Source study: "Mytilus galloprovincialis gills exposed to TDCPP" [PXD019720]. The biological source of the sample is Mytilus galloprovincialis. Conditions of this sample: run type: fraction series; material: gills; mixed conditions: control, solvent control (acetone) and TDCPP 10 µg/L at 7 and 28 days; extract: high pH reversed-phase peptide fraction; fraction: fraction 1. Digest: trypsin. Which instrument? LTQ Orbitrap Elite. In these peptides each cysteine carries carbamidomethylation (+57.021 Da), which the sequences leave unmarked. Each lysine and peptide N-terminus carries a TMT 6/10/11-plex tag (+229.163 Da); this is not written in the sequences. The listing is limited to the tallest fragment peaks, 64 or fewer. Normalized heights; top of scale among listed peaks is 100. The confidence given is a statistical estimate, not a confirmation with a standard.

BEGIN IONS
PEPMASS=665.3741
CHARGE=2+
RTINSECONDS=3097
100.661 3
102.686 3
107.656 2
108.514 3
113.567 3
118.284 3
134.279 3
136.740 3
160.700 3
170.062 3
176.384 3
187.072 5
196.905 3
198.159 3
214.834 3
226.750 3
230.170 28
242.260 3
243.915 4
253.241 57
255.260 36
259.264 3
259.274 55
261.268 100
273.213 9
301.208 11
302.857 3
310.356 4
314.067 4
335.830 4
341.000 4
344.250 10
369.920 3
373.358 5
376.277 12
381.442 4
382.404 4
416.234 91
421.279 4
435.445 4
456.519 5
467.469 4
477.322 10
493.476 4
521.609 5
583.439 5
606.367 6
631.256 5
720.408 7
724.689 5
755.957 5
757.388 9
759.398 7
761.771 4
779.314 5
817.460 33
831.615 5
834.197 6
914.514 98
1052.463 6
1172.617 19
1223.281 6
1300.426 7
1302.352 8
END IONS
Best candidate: ADPPNETK [99%]
Molecular formula: C52[13C]8H98N12[15N]2O19
Calculated monoisotopic mass: 1328.7342 Da
Precursor error: -0.4 ppm
Matched intensity: 39%
Bonds covered: 7 of 7
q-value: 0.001
Source protein: Alpha-D-galactose-binding lectin (B3EWR1)
Protein positions: 107-114
Measured neutral mass: 1328.734 Da
Stretches of unproven order: none
Fragment matches: 914.51 [y6], 416.23 [b2], 817.46 [y5], 230.17 [cleaved tag], 376.28 [y1], 301.21 [b1], 477.32 [y2], 273.21 [a1], 720.41 [y4], 606.37 [y3]